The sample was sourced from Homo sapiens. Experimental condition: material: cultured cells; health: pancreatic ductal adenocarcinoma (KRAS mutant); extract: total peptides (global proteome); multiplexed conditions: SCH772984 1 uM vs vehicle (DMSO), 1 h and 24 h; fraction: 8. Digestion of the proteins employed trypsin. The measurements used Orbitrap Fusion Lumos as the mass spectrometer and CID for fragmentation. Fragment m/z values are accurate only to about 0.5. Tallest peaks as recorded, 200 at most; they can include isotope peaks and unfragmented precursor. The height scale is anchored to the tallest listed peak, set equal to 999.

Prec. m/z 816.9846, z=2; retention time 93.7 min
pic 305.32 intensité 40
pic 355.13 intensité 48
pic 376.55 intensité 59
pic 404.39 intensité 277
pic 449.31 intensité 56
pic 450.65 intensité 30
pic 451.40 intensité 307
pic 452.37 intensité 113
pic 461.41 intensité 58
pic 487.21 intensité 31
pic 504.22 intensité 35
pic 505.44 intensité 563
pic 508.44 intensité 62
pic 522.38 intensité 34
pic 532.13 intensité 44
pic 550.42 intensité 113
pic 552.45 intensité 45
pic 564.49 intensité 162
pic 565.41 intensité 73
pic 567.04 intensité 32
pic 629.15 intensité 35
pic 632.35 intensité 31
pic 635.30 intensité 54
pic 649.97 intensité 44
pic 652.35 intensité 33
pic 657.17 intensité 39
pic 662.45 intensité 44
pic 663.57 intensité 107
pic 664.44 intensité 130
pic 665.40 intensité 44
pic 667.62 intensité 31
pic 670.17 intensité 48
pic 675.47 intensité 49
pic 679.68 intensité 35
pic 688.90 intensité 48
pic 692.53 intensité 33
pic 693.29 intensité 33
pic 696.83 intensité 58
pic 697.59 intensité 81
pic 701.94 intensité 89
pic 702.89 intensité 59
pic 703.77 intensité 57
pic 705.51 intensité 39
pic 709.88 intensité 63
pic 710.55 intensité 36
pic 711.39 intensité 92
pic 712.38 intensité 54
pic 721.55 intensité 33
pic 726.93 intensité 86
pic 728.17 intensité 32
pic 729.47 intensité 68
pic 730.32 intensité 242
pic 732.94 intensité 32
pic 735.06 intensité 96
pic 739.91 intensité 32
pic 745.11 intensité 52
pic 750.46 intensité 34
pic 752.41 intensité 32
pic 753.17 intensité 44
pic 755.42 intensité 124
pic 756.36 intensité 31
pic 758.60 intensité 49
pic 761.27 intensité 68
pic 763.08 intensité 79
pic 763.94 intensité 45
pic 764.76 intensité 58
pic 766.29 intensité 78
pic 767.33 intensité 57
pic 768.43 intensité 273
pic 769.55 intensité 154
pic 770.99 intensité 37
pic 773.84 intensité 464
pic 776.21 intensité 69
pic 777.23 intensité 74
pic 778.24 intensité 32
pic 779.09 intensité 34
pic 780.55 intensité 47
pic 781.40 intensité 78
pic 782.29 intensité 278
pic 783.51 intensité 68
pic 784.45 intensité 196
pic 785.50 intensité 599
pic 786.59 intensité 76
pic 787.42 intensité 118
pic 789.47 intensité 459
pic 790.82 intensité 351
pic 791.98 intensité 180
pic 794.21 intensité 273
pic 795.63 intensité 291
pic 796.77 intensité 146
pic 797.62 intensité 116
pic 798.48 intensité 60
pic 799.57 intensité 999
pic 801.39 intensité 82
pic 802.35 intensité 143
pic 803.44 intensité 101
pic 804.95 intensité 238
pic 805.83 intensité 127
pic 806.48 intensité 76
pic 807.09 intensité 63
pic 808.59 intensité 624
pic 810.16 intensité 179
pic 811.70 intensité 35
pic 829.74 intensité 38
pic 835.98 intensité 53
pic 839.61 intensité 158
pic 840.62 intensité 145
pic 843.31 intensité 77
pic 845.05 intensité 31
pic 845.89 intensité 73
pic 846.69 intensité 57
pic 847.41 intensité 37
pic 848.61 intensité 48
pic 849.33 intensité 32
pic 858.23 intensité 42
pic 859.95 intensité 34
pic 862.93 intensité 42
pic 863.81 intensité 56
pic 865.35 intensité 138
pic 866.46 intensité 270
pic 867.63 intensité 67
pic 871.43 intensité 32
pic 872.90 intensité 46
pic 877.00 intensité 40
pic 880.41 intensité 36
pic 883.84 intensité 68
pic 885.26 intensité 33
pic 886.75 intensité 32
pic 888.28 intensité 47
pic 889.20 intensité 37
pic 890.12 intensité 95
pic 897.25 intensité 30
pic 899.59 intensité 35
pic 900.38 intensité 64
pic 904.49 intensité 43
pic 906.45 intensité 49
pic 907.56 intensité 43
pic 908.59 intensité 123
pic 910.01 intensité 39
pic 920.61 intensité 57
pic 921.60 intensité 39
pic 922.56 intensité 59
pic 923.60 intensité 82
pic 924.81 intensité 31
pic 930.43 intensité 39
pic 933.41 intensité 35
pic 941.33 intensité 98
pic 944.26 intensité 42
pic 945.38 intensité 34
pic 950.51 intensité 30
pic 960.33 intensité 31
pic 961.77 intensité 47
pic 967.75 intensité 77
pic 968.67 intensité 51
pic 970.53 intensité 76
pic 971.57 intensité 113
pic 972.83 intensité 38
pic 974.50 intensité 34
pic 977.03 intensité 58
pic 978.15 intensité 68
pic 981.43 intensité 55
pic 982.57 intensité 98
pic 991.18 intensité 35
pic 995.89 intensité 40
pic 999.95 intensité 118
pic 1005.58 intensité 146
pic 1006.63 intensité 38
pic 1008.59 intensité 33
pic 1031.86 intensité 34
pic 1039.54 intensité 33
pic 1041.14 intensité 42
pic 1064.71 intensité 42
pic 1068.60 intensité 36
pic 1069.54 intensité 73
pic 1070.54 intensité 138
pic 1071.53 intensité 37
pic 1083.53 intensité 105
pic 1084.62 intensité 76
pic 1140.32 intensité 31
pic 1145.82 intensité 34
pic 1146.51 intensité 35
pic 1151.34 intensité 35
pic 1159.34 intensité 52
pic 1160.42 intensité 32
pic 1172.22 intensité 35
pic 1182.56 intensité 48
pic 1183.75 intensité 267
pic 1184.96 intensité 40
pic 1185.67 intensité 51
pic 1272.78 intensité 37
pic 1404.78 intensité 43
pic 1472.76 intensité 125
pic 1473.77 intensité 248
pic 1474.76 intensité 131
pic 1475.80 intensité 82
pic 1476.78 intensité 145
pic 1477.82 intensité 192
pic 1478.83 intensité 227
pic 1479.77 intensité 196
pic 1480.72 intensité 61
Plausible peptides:
* [TMTpro]-GSTLMAGFLK[TMTpro] 90%
Molecular formula: C62[13C]14H127N13[15N]4O19S; Theoretical neutral mass: 1631.9566 Da; Precursor mass error: -1.2 ppm; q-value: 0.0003; From protein: Sodium/myo-inositol cotransporter (SLC5A3, P53794); Residues: 297-306; Protein's organism: Homo sapiens; Observed mass: 1631.955 Da; Residues whose order the peaks leave open: G1-S2
Ions assigned: 449.31 b2, 451.40 y1, 452.37 y1 13C, 522.38 a3, 550.42 b3, 564.49 y2, 565.41 y2 13C, 663.57 b4, 711.39 y3, 712.38 y3 13C, 768.43 y4, 769.55 y4 13C, 839.61 y5, 865.35 b6, 904.49 b7-18, 922.56 b7, 970.53 y6, 1069.54 b8, 1083.53 y7, 1084.62 y7 13C, 1182.56 b9